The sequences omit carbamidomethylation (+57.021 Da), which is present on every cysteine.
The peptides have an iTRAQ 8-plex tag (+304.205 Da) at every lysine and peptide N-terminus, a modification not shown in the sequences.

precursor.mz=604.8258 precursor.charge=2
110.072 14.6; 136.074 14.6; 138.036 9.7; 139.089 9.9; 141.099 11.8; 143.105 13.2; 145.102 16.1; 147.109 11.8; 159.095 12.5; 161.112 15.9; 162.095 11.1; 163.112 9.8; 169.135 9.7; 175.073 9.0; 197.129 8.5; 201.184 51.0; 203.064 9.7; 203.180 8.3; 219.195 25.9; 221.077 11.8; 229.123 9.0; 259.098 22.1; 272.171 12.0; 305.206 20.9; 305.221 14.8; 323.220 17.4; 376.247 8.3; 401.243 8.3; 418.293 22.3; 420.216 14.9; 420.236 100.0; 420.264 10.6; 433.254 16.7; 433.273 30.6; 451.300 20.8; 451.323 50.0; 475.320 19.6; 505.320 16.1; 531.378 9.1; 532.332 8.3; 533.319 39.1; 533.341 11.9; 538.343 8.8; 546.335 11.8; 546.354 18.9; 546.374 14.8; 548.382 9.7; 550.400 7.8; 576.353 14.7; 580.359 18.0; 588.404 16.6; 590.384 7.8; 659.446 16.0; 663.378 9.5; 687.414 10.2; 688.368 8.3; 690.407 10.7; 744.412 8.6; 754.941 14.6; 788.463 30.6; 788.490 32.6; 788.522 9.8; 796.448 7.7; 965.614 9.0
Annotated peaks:
mz,ion
221.077,y2 +DS
433.273,b1 +Q
546.354,b2 +L
659.446,b3 +I
788.490,b4 +E
203.064,y2-H2O
Rank 1: QLIELSDS
Reliability: 90%
Theoretical neutral mass: 1207.6603 Da
Precursor mass error: -19.2 ppm
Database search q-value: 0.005
Precursor neutral mass: 1207.637 Da
Residues the ladder does not order: L5-S6, D7-S8

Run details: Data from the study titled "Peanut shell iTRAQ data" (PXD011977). Taxon: Arachis hypogaea. Cleaved with trypsin. Instrument of acquisition: TripleTOF 5600.